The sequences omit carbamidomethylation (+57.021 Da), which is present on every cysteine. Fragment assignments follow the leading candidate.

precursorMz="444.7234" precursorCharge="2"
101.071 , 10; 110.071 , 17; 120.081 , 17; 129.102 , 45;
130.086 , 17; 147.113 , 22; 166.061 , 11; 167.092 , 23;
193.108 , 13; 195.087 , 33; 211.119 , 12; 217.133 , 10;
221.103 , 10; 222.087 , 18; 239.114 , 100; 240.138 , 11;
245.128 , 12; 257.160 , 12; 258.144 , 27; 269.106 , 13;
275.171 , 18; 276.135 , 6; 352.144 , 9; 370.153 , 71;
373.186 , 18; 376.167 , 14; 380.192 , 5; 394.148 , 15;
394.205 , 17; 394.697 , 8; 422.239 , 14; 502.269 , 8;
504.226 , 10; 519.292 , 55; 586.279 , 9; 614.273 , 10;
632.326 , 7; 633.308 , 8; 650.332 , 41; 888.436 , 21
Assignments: 147.113 = y1 +K, 275.171 = y2 +Q, 422.239 = y3 +F, 519.292 = y4 +P, 650.332 = y5 +M, 239.114 = b2 +TH, 370.153 = b3 +M, 614.273 = b5 +PF, 129.102 = y1-H2O, 130.086 = y1-NH3, 257.160 = y2-H2O, 258.144 = y2-NH3, 502.269 = y4-NH3, 633.308 = y5-NH3, 221.103 = b2-H2O, 352.144 = b3-H2O, 211.119 = a2, 586.279 = a5, 888.436 = parent, 217.133 = internal PF-CO, 245.128 = internal PF, 269.106 = internal HM, 276.135 = internal FQ, 373.186 = internal PFQ, 376.167 = internal MPF, 504.226 = internal MPFQ, 101.071 = imm(Q), 110.071 = imm(H), 120.081 = imm(F)
Suggested sequence: THMPFQK
Estimated confidence: secure, 99%
Modifications: none
Monoisotopic mass: 887.4324 Da
Precursor error: -0.1 ppm
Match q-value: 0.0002

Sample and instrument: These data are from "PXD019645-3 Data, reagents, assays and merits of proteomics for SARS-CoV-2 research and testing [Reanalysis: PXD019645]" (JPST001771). Conditions of this sample: material: cells. The peptides result from digestion with trypsin. The mass spectrometer used for acquisition was Orbitrap Fusion Lumos.